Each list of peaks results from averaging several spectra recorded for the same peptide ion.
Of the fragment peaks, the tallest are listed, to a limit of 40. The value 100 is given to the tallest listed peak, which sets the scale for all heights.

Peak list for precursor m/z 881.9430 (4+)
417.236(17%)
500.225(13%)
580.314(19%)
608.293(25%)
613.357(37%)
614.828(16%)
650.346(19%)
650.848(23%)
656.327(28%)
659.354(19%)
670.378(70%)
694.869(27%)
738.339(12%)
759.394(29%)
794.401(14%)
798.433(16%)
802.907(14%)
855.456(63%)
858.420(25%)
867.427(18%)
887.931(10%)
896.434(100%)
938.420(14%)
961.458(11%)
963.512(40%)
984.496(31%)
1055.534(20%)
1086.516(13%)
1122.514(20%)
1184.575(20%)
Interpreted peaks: {"417.236": "y3", "500.225": "b5", "580.314": "b11^2", "613.357": "y5", "614.828": "b12-18^2", "650.346": "b13-18^2", "650.848": "b13-18^2 M+1", "656.327": "b6", "659.354": "b13^2", "670.378": "y6", "694.869": "b14^2", "759.394": "b15^2", "798.433": "y7", "802.907": "b16^2", "855.456": "y8", "858.420": "b17-18^2", "867.427": "b17^2", "896.434": "y18^2", "963.512": "b9", "984.496": "y9", "1055.534": "y10", "1184.575": "y11"}
Putative peptide: AEAEVRPPLPVSAAESEPPDAGAVEAEGQGPVELR
Confidence: confident, 99%
Elemental formula: C151H242N42O55
Monoisotopic mass: 3523.7431 Da
Intensity explained: 85%
Bonds covered: 17 of 34
Order not fixed by the main ion series: A1-V5, P7-L9, P10-V11, S12-A13, P18-V24, P31-V32, E33-R35

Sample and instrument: The origin of the sample is Zea mays. The fragments were produced by CID.